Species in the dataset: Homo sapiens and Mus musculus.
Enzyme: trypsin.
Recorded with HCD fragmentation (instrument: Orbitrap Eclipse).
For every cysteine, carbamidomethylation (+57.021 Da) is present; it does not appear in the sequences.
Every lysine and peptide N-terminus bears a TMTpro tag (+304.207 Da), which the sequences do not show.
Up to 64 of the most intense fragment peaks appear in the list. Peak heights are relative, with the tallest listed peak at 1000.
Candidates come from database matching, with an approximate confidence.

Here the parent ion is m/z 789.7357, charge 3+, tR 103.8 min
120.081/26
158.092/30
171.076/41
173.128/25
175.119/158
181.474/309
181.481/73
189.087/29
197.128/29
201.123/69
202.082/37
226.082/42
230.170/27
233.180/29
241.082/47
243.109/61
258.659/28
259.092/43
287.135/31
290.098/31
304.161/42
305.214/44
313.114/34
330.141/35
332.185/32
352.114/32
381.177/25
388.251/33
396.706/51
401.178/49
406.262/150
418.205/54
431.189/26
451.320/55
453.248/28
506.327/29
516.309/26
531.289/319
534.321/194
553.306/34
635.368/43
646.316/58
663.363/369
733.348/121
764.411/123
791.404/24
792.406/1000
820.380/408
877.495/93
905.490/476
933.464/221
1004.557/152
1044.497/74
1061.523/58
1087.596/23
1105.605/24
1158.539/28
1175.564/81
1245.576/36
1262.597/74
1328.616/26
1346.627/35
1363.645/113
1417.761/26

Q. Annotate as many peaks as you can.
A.
* 158.092 = y1-NH3
* 171.076 = TS-H2O internal
* 173.128 = VT-CO internal
* 175.119 = y1
* 189.087 = TS internal
* 201.123 = VT internal
* 202.082 = SN internal
* 241.082 = EE-H2O internal
* 243.109 = NQ internal
* 259.092 = EE internal
* 287.135 = y2-NH3
* 290.098 = SSD internal
* 304.161 = y2
* 305.214 = cleaved tag
* 330.141 = SNQ internal
* 401.178 = y3-NH3
* 406.262 = b1
* 418.205 = y3
* 431.189 = TSNQ internal
* 506.327 = a2
* 516.309 = b2-H2O
* 531.289 = y4
* 534.321 = b2
* 635.368 = a3
* 646.316 = y5
* 663.363 = b3
* 733.348 = y6
* 764.411 = a4
* 792.406 = b4
* 820.380 = y7
* 877.495 = a5
* 905.490 = b5
* 933.464 = y8
* 1004.557 = b6
* 1044.497 = y9-NH3
* 1061.523 = y9
* 1087.596 = b7-H2O
* 1105.605 = b7
* 1158.539 = y10-NH3
* 1175.564 = y10
* 1245.576 = y11-NH3
* 1262.597 = y11
* 1346.627 = y12-NH3
* 1363.645 = y12

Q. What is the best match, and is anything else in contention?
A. TQEELVTSNQLSSDLNER
How sure: 99%

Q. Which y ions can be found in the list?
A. y1, y2, y3, y4, y5, y6, y7, y8, y9, y10, y11 and y12.

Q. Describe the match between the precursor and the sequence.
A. Using the theoretical m/z of 789.7368, one obtains an error of -1.4 ppm.

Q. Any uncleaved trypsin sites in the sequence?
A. Zero missed sites.

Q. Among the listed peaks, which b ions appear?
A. b1, b2, b3, b4, b5, b6 and b7.